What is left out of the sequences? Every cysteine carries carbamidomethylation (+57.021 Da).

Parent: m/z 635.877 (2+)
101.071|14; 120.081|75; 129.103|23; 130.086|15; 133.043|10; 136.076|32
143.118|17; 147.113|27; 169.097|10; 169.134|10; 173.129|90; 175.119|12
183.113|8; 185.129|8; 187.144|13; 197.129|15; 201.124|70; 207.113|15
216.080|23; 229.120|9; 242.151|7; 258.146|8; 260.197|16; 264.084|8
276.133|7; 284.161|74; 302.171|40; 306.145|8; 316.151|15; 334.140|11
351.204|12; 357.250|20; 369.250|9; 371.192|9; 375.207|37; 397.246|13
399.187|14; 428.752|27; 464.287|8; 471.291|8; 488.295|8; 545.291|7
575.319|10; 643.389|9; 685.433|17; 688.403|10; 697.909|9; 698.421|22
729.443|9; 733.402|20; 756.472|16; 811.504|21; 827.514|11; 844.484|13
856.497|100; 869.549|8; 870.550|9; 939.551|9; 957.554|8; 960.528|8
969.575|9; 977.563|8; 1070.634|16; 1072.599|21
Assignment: SLTLPALSLPMK, probability 99%
Modified residues: none
Theoretical neutral mass: 1269.7366 Da
Backbone bonds with an ion: 8 of 11
Annotated peaks: 129.103 is y1-H2O+, 130.086 is y1-NH3+, 147.113 is y1+, 169.097 is int PA, 173.129 is a2+, 183.113 is b2-H2O+, 185.129 is int AL, 201.124 is b2+, 284.161 is b3-H2O+, 302.171 is b3+, 375.207 is y3+, 397.246 is b4-H2O+, 428.752 is y8++, 488.295 is y4+, 575.319 is y5+, 688.403 is y6+, 856.497 is y8+, 969.575 is y9+, 1070.634 is y10+

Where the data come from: The sample originates from Homo sapiens. Peptides were generated by digestion with trypsin. Fragmentation method: HCD.